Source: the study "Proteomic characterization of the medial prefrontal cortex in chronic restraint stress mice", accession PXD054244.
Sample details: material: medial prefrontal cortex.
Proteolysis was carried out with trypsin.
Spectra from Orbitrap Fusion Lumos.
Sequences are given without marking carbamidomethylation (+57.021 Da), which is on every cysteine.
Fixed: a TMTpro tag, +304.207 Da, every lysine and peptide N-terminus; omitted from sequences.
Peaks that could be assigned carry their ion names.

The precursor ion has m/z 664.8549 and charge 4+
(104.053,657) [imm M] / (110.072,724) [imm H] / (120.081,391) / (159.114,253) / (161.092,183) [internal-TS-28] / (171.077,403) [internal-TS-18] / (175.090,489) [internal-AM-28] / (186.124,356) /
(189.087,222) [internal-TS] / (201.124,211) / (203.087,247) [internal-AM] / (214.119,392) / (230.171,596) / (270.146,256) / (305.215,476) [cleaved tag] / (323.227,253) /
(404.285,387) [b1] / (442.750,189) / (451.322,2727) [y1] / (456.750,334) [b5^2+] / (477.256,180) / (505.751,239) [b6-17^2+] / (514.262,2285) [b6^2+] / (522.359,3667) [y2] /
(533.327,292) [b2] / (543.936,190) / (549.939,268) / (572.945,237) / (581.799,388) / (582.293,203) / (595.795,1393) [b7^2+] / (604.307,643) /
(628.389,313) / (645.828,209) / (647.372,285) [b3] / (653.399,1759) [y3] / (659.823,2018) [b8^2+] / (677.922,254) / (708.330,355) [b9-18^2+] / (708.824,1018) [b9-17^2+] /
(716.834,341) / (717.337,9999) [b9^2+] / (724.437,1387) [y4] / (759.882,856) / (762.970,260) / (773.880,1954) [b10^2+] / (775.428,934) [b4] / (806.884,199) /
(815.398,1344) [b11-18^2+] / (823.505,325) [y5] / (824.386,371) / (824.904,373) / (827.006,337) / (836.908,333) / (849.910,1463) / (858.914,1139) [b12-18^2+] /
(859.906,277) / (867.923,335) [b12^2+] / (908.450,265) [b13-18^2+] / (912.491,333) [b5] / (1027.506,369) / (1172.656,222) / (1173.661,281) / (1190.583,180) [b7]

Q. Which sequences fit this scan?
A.
#1 VENQHDYQDITSVVAMAK (confident)

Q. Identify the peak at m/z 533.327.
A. For m/z 533.327, the assignment is b2: the first 2 residues (VE), charge 1+.

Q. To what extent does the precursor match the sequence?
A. +3.1 ppm, based on a calculated m/z of 664.8529.